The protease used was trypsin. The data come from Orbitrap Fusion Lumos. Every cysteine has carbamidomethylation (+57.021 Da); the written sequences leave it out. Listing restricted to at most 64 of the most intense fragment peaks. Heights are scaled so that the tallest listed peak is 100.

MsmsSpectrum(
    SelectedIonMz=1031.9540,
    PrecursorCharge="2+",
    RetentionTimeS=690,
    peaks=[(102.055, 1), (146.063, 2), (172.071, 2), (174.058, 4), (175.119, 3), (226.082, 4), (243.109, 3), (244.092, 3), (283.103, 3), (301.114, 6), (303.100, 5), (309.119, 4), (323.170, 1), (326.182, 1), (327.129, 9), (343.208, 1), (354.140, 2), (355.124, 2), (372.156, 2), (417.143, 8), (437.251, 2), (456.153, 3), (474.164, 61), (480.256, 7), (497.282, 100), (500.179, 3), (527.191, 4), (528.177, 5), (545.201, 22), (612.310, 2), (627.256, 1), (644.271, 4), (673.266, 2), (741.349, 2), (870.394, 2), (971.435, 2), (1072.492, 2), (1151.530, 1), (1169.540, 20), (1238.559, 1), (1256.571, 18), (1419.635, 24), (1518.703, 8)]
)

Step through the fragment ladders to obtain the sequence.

The precursor appears at m/z 1031.9540 with charge 2+; its neutral mass is 2061.893 Da.

y ladder from the C-terminus, baseline water + proton = 19.018:
y1 175.119: +156.101 = R
y3 343.208: +168.089 = perhaps A + P (order unknown)
y5 497.282: +154.074 = perhaps G + P (order unknown)
y6 612.310: +115.028 = D
y7 741.349: +129.039 = E
y8 870.394: +129.045 = E
y9 971.435: +101.041 = T
y10 1072.492: +101.057 = T
y11 1169.540: +97.048 = P
y12 1256.571: +87.031 = S
y13 1419.635: +163.064 = Y
y14 1518.703: +99.068 = V
Spacing between the final y ion and MH+: 544.20 = a gap, not read here

b series, reading in from the N-terminus, initial value a proton (1.007):
b1 174.058: +173.051 = M with the terminal +42.01
b2 303.100: +129.042 = E
b3 417.143: +114.043 = N
b4 474.164: +57.021 = G
b5 545.201: +71.037 = A
b6 644.271: +99.070 = V

These singly charged ions give only part of the sequence: [+42.0106]-MENGAVYSPTTEED<154.074><168.089>R.

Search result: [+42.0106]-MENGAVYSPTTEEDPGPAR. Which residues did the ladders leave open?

Gap 154.074 -> PG (154.074)
Gap 168.089 -> PA (168.090)
The whole peptide comes to 2061.895 Da, against 2061.893 measured.

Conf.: 99%
Identified fragments: 102.055 is imm E; 146.063 is a1; 172.071 is int NG; 174.058 is b1; 175.119 is y1; 226.082 is int EN-H2O; 243.109 is int NGA; 244.092 is int EN; 283.103 is int ENG-H2O; 301.114 is int ENG; 303.100 is b2; 323.170 is int PGPA; 326.182 is y3-NH3; 343.208 is y3; 417.143 is b3; 456.153 is b4-H2O; 474.164 is b4; 480.256 is y5-NH3; 497.282 is y5; 527.191 is b5-H2O; 528.177 is b5-NH3; 545.201 is b5; 612.310 is y6; 644.271 is b6; 673.266 is int PTTEED; 741.349 is y7; 870.394 is y8; 971.435 is y9; 1072.492 is y10; 1151.530 is y11-H2O; 1169.540 is y11; 1238.559 is y12-H2O; 1256.571 is y12; 1419.635 is y13; 1518.703 is y14